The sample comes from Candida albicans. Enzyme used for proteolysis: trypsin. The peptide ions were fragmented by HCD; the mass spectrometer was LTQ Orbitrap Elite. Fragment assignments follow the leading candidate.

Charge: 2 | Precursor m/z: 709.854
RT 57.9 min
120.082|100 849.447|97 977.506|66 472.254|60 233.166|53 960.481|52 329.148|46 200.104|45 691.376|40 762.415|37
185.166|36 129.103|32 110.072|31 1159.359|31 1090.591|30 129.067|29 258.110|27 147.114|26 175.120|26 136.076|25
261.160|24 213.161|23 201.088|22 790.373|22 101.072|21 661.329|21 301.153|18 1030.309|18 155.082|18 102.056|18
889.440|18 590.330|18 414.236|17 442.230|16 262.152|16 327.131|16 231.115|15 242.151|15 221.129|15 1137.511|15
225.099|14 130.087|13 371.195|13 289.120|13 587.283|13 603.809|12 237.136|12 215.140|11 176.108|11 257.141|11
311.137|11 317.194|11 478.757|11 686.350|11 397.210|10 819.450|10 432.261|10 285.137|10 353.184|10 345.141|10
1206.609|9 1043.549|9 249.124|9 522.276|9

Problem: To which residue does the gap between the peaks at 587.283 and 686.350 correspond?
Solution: The match is valine (V): gap 99.067, residue mass 99.068.

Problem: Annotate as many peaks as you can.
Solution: 147.114 -> y1+ +K | 261.160 -> y2+ +N | 472.254 -> y4+ +PN | 587.283 -> y5+ +D | 686.350 -> y6+ +V | 249.124 -> b2+ +FT | 129.103 -> y1-H2O+ | 130.087 -> y1-NH3+ | 231.115 -> b2-H2O+ | 221.129 -> a2+ | 101.072 -> immonium Q | 102.056 -> immonium E | 120.082 -> immonium F

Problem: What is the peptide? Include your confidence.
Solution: FTEQNLVDPNNK
Confidence: 99%
Close rivals: n/a
Further peaks fit a co-eluting peptide: AGAELQSATSAAVSR (2+), giving 129.067 -> b2+ | 175.120 -> y1+ | 200.104 -> b3+ | 262.152 -> y2+ | 329.148 -> b4+ | 432.261 -> y4+ | 442.230 -> b5+ | 590.330 -> y6+ | 691.376 -> y7+ | 762.415 -> y8+ | 849.447 -> y9+ | 977.506 -> y10+ | 1090.591 -> y11+